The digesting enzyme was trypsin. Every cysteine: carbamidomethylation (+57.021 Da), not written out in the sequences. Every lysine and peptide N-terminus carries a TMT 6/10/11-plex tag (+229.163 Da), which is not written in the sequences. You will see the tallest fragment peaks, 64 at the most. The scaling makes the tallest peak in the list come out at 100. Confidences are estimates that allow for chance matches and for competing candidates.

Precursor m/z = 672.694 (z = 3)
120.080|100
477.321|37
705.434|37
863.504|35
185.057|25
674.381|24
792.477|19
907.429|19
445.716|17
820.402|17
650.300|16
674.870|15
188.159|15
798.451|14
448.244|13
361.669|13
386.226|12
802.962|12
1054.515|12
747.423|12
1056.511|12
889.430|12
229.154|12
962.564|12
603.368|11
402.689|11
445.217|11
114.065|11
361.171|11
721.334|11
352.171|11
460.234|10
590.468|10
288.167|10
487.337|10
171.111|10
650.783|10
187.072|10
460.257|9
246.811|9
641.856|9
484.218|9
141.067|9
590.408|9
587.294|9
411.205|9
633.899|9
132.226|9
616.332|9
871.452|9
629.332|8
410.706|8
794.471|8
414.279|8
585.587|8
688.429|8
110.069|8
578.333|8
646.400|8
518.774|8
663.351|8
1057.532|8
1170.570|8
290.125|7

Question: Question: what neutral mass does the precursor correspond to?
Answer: A neutral mass of 2015.060 Da follows from (m/z − 1.00728) × 3.

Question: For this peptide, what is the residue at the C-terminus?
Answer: Lysine, i.e. K.

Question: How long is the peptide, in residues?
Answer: A total of 15 residues.

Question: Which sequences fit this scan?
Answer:
- M[Oxidation]ASDAVSFVASDITK - 99%

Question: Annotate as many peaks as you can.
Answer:
  120.080 imm F
  448.244 b2
  477.321 y2
  590.408 y3
  650.300 b4
  705.434 y4
  721.334 b5
  792.477 y5
  820.402 b6
  863.504 y6
  889.430 b7-H2O
  907.429 b7
  962.564 y7
  1054.515 b8

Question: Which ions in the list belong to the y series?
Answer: y2, y3, y4, y5, y6 and y7.